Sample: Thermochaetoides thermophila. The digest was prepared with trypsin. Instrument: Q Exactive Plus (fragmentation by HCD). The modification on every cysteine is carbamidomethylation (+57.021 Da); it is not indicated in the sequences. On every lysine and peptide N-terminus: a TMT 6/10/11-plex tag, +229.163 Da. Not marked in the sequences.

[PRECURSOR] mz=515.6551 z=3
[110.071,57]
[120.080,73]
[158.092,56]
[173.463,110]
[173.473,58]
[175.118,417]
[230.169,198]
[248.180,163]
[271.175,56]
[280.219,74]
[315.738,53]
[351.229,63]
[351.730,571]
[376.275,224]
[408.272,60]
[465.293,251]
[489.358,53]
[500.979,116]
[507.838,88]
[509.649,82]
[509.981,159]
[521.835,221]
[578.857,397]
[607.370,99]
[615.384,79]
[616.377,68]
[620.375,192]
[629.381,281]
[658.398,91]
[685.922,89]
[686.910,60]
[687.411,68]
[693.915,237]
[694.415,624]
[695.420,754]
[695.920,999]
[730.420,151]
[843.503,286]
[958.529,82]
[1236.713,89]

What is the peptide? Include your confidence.
KDINLNTLR (confidence 0.99)

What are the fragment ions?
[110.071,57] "?"
[120.080,73] "?"
[158.092,56] "y1-NH3"
[173.463,110] "?"
[173.473,58] "?"
[175.118,417] "y1"
[230.169,198] "cleaved tag"
[248.180,163] "?"
[271.175,56] "y2-NH3"
[280.219,74] "?"
[315.738,53] "?"
[351.229,63] "?"
[351.730,571] "b2^2"
[376.275,224] "?"
[408.272,60] "b3^2"
[465.293,251] "b4^2"
[489.358,53] "?"
[500.979,116] "?"
[507.838,88] "?"
[509.649,82] "parent-H2O^3"
[509.981,159] "parent-NH3^3"
[521.835,221] "b5^2"
[578.857,397] "b6^2"
[607.370,99] "?"
[615.384,79] "?"
[616.377,68] "y5"
[620.375,192] "b7-H2O^2"
[629.381,281] "b7^2"
[658.398,91] "?"
[685.922,89] "b8^2"
[686.910,60] "?"
[687.411,68] "?"
[693.915,237] "?"
[694.415,624] "?"
[695.420,754] "?"
[695.920,999] "?"
[730.420,151] "y6"
[843.503,286] "y7"
[958.529,82] "y8"
[1236.713,89] "?"

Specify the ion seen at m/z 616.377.
Peak m/z 616.377 -> y5: the last 5 residues (LNTLR), charge 1+.

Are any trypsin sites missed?
The enzyme failed to cut after K1, giving a count of 1.

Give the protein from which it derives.
Elongator complex protein 3 (CTHT_0068790, G0SH57, Chaetomium thermophilum), residues 51 to 59.